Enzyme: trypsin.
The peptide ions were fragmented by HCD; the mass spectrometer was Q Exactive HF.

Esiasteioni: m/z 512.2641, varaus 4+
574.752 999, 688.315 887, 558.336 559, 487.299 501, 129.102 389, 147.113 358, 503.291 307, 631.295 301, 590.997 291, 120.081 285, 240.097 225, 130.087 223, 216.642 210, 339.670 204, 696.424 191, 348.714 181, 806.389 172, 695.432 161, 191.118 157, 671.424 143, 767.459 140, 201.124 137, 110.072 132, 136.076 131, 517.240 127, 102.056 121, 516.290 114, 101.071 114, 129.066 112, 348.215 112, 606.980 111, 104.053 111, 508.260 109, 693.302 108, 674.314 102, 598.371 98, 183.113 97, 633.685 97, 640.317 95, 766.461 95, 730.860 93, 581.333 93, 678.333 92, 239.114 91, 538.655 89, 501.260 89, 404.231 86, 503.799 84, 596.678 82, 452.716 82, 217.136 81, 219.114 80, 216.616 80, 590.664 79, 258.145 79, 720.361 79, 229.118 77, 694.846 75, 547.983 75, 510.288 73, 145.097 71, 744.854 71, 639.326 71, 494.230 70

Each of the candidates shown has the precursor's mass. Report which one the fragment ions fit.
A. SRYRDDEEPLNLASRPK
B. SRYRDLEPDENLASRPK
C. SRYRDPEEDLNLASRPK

C, namely SRYRDPEEDLNLASRPK.

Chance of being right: 0.99
Explained peaks:
y1 +K	147.113
y4 +SRP	487.299
y5 +A	558.336
y6 +L	671.424
b5	678.333
b5++	339.670
b7++ +PE	452.716
b8++ +E	517.240
b9++ +D	574.752
b10++ +L	631.295
b11++ +N	688.315
b12++ +L	744.854
y1-H2O	129.102
y1-NH3	130.087
y7-H2O	767.459
internal-DL-CO	201.124
internal-DL	229.118
imm. E	102.056
imm. Y	136.076